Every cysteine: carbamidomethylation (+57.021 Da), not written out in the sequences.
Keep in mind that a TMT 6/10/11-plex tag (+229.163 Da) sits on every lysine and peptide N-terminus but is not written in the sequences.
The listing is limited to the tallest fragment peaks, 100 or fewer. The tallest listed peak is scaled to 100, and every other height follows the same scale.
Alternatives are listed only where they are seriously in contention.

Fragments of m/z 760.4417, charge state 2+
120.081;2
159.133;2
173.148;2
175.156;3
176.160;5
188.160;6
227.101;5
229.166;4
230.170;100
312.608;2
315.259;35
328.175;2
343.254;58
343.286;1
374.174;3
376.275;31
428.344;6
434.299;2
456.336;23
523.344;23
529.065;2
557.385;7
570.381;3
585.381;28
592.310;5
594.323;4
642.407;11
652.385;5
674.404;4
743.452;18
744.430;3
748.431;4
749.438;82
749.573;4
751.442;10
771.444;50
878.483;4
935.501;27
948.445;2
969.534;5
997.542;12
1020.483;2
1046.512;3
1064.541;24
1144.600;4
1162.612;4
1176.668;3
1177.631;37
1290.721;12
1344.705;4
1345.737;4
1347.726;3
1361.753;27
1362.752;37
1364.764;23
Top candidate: IIEGEPEFK
Probability: 99%
Modifications: only the fixed ones
Calculated monoisotopic mass: 1518.8699 Da
Error: -0.7 ppm
Intensity explained: 76%
Cleavages seen: 8 of 8
Observed mass: 1518.869 Da
Marked peaks: whole tag = 230.17 | y4 = 749.44 | b1 = 343.25 | b5 = 771.44 | y8 = 1177.63 | a1 = 315.26 | y1 = 376.28 | b3 = 585.38 | y6 = 935.50 | y7 = 1064.54 | b2 = 456.34 | y2 = 523.34 | a5 = 743.45 | b7 = 997.54 | b4 = 642.41 | prec-H2O^2 = 751.44 | a3 = 557.39 | a2 = 428.34 | y3 = 652.39 | EP internal = 227.10 | b8 = 1144.60 | y5 = 878.48 | PEF internal = 374.17 | imm(F) = 120.08

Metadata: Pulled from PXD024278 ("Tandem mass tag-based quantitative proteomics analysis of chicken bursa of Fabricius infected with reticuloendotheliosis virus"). Species: Gallus gallus. Sample details: strain: specific-pathogen-free chicken; material: bursa of Fabricius; fraction: 5. Proteins were cut into peptides with trypsin. Measured on Q Exactive Plus (HCD).